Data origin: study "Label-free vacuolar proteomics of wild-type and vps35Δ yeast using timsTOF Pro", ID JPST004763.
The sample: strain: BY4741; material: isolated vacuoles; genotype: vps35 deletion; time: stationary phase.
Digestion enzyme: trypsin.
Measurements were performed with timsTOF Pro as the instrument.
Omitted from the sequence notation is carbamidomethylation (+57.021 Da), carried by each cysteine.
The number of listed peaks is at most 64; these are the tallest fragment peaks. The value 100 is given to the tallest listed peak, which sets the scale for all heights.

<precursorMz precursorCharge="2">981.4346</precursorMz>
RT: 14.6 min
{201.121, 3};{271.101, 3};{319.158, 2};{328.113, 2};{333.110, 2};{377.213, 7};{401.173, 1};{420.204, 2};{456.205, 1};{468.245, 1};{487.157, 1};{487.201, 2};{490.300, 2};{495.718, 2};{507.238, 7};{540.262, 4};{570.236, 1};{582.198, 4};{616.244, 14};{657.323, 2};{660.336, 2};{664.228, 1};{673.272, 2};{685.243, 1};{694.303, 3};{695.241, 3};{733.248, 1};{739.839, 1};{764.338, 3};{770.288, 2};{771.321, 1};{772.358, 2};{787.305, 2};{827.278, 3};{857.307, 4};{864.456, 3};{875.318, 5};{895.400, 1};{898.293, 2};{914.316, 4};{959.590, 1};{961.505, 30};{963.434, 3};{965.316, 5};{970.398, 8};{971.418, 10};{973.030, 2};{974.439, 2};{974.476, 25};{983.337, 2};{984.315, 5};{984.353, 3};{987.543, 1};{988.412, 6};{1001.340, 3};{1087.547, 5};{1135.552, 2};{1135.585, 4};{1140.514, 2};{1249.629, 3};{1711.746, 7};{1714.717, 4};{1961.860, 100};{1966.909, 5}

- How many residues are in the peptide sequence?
  Number of residues: 17.

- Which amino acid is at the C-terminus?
  R (arginine).

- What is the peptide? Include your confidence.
  SYTDDMNSSPPNYLTTR - almost certain, 99%

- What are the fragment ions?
  377.21: y3
490.30: y4
864.46: y7
961.51: y8
1135.59: y10
1249.63: y11
1711.75: y15
582.20: b5
827.28: b7
914.32: b8
1001.34: b9
739.84: y13-NH3++
695.24: b6-H2O
983.34: b9-H2O
984.32: b9-NH3

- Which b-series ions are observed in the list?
  b5, b7, b8 and b9.

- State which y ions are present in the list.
  y3, y4, y7, y8, y10, y11 and y15.

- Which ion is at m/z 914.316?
  It is b8 at m/z 914.316: the first 8 residues (SYTDDMNS), charge 1+.

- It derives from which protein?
  YER187Wp-like protein (SCY_1690, A6ZRE3), residues 4 to 20.